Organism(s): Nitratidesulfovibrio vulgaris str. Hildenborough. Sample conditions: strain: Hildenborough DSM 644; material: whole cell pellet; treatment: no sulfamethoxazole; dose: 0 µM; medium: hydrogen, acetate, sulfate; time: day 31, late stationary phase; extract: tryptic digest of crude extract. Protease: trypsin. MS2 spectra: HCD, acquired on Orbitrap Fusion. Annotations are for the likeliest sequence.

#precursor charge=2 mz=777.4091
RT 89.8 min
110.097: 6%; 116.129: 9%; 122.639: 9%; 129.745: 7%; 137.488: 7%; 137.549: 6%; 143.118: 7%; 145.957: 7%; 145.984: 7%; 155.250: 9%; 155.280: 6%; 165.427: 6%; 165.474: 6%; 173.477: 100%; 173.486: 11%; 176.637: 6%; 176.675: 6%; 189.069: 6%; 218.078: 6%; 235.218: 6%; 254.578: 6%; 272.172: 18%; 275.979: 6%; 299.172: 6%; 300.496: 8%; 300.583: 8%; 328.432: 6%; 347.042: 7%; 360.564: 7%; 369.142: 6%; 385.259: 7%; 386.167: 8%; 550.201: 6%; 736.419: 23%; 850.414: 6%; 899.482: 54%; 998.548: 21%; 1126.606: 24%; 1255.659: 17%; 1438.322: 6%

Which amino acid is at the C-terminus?
Arginine (R)

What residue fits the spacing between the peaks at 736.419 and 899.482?
Gap of 163.063 observed, consistent with residue mass 163.063 for tyrosine (Y).

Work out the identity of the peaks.
  272.172 y2 +PR
  385.259 y3 +I
  736.419 y6 +GFF
  899.482 y7 +Y
  998.548 y8 +V
  1126.606 y9 +Q
  1255.659 y10 +E
  299.172 b3 +AVQ
  143.118 a2
  386.167 internal-QEQ

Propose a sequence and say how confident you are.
{"AVQEQVYGFFIPR": "high"}